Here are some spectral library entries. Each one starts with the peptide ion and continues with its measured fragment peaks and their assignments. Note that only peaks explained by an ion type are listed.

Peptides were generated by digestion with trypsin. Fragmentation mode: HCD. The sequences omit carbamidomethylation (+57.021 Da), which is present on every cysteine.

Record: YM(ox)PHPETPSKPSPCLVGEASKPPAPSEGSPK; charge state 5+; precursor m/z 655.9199
(157.097 170)[y3-18^2] (159.076 126)[internal AS] (185.092 105)[internal PS] (187.071 127)[internal GE] (199.108 145)[internal TP]
(207.124 180)[internal PH-28] (216.134 267)[internal SK] (227.103 144)[internal PE] (235.119 442)[internal PH] (244.165 192)[y2]
(258.090 89)[internal PC] (258.108 130)[internal GEA] (311.105 195)[b2] (345.140 85)[internal GEAS] (351.176 189)[y7^2]
(483.747 525)[y10^2] (542.575 160)[b14^3] (545.215 160)[b4] (580.267 208)[b15^3] (591.313 104)[y12^2]
(604.292 90)[y6] (613.291 182)[b16^3] (623.305 133)[y30^5] (626.831 107)[y13^2] (652.521 123)[parent-17^5]
(683.335 115)[y7-18] (691.350 107)[y14^2] (701.347 353)[y7] (719.861 798)[y15^2] (769.398 205)[y16^2]
(772.383 93)[y8] (813.358 271)[b14^2] (869.431 325)[y9] (869.899 354)[b15^2] (872.361 113)[b7]
(948.471 102)[y10-18] (966.487 1000)[y10]
Reliability: 0.90
Other possibilities: YMP(ox)HPETPSKPSPCLVGEASKPPAPSEGSPK, probability 0.05

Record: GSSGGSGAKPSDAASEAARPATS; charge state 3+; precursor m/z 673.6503
(159.077 121)[internal AS] (189.086 166)[y2-18] (207.097 198)[y2] (214.082 179)[b3-18] (217.081 109)[internal SE]
(288.118 99)[internal ASE] (300.119 179)[internal PSD] (371.154 112)[internal PSDA] (375.187 733)[y4] (445.222 141)[y9^2]
(530.238 240)[b13^2] (531.287 361)[y5] (556.751 122)[b14-18^2] (565.756 358)[b14^2] (600.265 110)[b15-18^2]
(602.324 777)[y6] (609.271 195)[b15^2] (664.788 203)[b16-18^2] (665.815 102)[y14^2] (667.649 450)[parent-18^3]
(709.314 275)[b17^2] (793.894 119)[y17^2] (802.403 642)[y8] (822.879 1000)[b19^2] (837.410 150)[y18^2]
(889.435 813)[y9] (894.425 151)[y20^2] (906.924 171)[b21^2] (907.427 282)[b21^2+i] (957.449 235)[b22^2]
(960.475 142)[y10] (1031.510 137)[y11] (1059.474 140)[b13] (1130.509 192)[b14] (1330.626 270)[y14]
Reliability: 0.99